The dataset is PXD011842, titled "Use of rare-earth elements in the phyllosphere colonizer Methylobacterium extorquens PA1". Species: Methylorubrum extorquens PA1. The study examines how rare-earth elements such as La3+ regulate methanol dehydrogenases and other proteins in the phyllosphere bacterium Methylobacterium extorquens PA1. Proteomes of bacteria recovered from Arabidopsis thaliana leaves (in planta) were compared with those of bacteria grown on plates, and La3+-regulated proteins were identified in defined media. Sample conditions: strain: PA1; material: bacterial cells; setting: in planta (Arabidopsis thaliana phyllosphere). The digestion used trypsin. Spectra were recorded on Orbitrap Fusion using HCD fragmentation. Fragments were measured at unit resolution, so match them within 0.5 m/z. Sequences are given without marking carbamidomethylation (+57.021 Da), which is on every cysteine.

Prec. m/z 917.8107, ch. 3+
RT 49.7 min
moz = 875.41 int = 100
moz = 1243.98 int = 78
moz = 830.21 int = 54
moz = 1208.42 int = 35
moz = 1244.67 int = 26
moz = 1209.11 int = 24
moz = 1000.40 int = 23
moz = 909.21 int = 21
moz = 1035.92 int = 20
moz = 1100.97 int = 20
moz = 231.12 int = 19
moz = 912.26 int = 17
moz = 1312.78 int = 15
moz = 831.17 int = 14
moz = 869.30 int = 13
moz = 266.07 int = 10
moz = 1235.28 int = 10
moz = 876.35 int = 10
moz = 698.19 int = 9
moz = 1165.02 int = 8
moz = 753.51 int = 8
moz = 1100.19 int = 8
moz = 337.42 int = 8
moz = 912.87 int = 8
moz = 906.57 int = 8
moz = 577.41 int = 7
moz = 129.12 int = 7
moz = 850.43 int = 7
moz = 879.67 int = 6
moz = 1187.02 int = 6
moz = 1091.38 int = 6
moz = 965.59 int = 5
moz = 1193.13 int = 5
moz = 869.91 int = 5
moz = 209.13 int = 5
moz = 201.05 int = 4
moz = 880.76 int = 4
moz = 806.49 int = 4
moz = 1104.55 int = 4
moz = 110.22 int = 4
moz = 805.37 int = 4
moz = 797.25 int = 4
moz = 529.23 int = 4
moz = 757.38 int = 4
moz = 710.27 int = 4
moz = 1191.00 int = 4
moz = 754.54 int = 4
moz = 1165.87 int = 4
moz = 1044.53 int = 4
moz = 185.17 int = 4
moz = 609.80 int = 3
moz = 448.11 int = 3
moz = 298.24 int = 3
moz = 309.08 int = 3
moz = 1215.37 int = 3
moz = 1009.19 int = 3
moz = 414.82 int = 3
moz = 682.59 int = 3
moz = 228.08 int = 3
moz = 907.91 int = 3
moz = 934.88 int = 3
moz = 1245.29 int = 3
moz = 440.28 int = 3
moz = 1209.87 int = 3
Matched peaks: 110.22: imm. H; 266.07: b2; 337.42: b3; 577.41: y4-17; 682.59: b6; 753.51: b7; 754.54: b7 isotope; 830.21: y14^2; 850.43: b8; 875.41: y23^3; 912.26: p-18^3; 1000.40: y17^2; 1035.92: y18^2; 1100.19: y19^2; 1165.02: y20^2; 1208.42: y21^2; 1243.98: y22^2
Best candidate: KHASEEAPQDGQLRDVVIIAQYQR
Certainty: very likely
Mods: none
Calculated mass: 2750.4100 Da
Cleavages seen: 9 of 23
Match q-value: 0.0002